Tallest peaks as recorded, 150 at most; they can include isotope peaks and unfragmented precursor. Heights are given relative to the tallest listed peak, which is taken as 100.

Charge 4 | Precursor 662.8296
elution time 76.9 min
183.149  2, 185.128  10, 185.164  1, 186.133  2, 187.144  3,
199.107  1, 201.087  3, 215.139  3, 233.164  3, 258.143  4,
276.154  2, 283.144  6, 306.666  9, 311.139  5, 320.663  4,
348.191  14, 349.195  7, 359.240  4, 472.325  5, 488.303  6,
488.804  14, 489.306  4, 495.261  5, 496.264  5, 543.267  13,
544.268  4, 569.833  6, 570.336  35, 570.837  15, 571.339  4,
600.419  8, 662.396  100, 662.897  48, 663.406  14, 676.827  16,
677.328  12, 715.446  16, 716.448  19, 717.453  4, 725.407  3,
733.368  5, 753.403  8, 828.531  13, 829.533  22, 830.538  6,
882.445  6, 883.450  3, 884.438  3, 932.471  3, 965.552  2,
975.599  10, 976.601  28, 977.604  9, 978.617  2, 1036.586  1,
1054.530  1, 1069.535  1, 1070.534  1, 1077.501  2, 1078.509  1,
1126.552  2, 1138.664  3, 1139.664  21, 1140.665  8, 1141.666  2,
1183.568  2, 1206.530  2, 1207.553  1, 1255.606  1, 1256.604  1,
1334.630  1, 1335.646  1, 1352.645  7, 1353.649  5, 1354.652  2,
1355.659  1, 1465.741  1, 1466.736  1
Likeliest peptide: AREWPLETAELPEGHLEDWLEK
Probability: 0.99
Close rivals: -
Elemental formula: C120H178N30O38; Monoisotopic mass: 2647.2918 Da; Precursor error: -1.0 ppm; Intensity explained: 17%; Bond coverage: 11 of 21; Protein match: Zinc finger matrin-type protein 5 (Zmat5, Q9CQR5); Measured neutral mass: 2647.289 Da
Interpreted peaks: 276.15 y2; 932.47 y7; 1069.54 y8; 1126.55 y9; 1352.65 y11; 676.83 y11(2+); 1465.74 y12; 733.37 y12(2+); 543.27 b4; 320.66 b5(2+); 753.40 b6; 882.45 b7; 1054.53 b9; 1183.57 b10; 258.14 y2-H2O; 1334.63 y11-H2O; 725.41 a6; 544.27 b4 iso1; 677.33 y11(2+) iso1; 883.45 b7 iso1; 1070.53 y8 iso1; 1353.65 y11 iso1; 1354.65 y11 iso2; 1355.66 y11 iso3; 1466.74 y12 iso1

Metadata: The sample originates from Mus musculus. The sample: material: nuclear extract; extract: GFP-trap immunoprecipitate. Protease: trypsin. The fragmentation method was HCD, and the measurements were made on Q Exactive HF-X.